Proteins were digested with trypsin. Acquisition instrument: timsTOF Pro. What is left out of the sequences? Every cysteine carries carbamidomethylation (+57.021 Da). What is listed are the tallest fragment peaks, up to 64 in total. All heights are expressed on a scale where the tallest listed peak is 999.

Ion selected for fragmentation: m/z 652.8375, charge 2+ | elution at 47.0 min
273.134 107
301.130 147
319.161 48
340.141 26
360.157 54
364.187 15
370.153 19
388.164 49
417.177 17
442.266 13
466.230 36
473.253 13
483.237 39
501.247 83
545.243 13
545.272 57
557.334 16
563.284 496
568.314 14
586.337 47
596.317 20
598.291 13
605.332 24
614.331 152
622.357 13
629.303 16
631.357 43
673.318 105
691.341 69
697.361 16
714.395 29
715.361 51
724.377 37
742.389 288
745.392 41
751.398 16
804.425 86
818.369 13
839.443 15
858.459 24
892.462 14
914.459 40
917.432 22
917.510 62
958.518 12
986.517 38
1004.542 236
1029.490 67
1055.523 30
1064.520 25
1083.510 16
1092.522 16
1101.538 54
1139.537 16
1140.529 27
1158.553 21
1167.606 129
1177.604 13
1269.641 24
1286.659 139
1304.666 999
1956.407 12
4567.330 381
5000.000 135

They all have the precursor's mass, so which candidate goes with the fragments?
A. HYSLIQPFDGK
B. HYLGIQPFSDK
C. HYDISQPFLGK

Which one? A, HYSLIQPFDGK.

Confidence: 0.99
Matched peaks: 273.134 -> a2 | 301.130 -> b2 | 319.161 -> y3 | 360.157 -> int(PFD) | 364.187 -> int(YSL) | 370.153 -> b3-H2O | 388.164 -> b3 | 417.177 -> int(PFDG) | 442.266 -> int(SLIQ) | 466.230 -> y4 | 473.253 -> a4 | 483.237 -> b4-H2O | 501.247 -> b4 | 545.272 -> y5-H2O | 563.284 -> y5 | 586.337 -> a5 | 596.317 -> b5-H2O | 614.331 -> b5 | 691.341 -> y6 | 714.395 -> a6 | 724.377 -> b6-H2O | 742.389 -> b6 | 804.425 -> y7 | 839.443 -> b7 | 917.510 -> y8 | 958.518 -> a8 | 986.517 -> b8 | 1004.542 -> y9 | 1101.538 -> b9 | 1158.553 -> b10 | 1167.606 -> y10 | 1304.666 -> precursor